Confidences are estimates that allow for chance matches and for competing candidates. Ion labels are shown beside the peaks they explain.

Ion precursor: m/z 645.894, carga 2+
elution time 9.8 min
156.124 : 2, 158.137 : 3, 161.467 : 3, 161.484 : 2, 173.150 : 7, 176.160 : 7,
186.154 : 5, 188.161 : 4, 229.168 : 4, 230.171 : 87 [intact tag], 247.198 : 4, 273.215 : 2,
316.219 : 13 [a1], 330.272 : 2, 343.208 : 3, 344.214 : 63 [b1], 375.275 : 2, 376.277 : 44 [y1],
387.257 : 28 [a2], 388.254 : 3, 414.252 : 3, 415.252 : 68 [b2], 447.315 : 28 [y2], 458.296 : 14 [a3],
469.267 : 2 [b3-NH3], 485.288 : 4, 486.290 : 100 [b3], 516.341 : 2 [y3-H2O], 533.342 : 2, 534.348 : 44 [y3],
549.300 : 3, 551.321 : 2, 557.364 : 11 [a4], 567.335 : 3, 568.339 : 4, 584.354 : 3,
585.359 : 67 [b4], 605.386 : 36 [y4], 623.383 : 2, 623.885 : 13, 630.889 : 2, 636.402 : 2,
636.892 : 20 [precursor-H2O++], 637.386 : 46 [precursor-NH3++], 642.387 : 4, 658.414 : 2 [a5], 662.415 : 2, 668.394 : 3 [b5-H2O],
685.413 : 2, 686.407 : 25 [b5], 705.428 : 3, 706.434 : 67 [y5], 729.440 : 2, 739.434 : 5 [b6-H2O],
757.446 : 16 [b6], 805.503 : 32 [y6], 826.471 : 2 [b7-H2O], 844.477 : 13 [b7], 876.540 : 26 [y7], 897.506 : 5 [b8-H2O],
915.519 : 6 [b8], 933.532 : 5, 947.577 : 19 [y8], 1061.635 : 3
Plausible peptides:
1. (+229.16)-NAAVTASAK(+229.16): secure, 99%
Mods: a TMT 6/10/11-plex tag on the N-terminus and a TMT 6/10/11-plex tag on K9
Calculated monoisotopic mass: 1289.7709 Da
Share of listed intensity explained: 89%
Bonds covered: 8 of 8
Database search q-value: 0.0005
Neutral mass: 1289.773 Da

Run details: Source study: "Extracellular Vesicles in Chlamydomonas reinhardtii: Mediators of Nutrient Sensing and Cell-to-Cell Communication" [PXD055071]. The sample material stems from Chlamydomonas reinhardtii. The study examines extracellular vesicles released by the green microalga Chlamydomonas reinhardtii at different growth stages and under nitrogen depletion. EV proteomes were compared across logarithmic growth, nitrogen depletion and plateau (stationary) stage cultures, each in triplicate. Cells grown in TAP or nitrogen-free TAP under continuous light at 25 °C; extracellular vesicles isolated from culture medium and proteins analysed by LC-MS/MS on an Orbitrap Fusion. The sample: material: extracellular vesicles from culture medium. Peptides were produced with trypsin as the protease. Precursors were fragmented using HCD; instrument: Orbitrap Fusion.